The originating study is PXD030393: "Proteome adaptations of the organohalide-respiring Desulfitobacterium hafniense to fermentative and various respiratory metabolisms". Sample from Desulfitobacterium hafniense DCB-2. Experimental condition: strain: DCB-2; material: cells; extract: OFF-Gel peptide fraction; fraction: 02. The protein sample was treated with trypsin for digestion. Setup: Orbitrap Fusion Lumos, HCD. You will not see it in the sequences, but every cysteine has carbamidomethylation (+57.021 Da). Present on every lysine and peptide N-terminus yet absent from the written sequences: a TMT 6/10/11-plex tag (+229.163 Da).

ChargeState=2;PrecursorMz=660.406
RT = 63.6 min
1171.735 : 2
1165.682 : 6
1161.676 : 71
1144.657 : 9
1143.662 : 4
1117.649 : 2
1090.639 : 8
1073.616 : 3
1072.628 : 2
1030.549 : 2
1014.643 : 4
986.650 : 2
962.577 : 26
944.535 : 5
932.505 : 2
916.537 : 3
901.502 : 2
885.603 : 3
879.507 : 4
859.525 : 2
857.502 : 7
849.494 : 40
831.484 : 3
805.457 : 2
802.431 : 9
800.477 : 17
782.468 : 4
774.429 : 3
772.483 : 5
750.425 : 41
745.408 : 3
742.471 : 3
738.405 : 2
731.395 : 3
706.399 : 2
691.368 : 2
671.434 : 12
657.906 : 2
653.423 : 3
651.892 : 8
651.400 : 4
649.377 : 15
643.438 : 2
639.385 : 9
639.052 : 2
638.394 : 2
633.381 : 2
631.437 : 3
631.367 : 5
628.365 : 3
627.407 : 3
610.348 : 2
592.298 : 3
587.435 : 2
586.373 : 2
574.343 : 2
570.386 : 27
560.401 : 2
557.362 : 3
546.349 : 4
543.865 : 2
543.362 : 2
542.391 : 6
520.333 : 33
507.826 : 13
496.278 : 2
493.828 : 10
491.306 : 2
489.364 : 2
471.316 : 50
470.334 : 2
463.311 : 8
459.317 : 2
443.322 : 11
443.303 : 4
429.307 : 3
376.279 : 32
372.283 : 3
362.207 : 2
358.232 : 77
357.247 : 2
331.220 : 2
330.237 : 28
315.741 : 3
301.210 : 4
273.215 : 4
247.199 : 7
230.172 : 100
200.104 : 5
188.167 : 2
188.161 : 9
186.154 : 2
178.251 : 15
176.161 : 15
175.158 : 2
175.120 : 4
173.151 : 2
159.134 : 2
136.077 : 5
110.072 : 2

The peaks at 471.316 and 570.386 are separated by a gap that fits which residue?
Spacing 99.070 -> valine (V), residue mass 99.068.

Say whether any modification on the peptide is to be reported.
No modifications to list.

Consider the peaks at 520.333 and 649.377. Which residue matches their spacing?
Measured gap 129.044 versus residue mass 129.043: a match to glutamate (E).

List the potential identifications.
QIVTEGSK - near certain

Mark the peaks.
230.172 = intact tag, 358.232 = b(1), 471.316 = b(2), 750.425 = y(5), 849.494 = y(6), 520.333 = y(3), 376.279 = y(1), 330.237 = a(1), 570.386 = b(3), 962.577 = y(7), 800.477 = b(5), 649.377 = y(4), 671.434 = b(4), 443.322 = a(2), 463.311 = y(2), 651.892 = parent-NH3^2+, 857.502 = b(6), 542.391 = a(3), 944.535 = b(7), 772.483 = a(5), 631.367 = y(4)-H2O, 651.400 = parent-H2O^2+, 782.468 = b(5)-H2O, 831.484 = y(6)-H2O, 916.537 = a(7), 653.423 = b(4)-H2O, 643.438 = a(4)

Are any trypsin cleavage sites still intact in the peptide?
Missed cleavages: none.

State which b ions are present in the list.
b1, b2, b3, b4, b5, b6 and b7.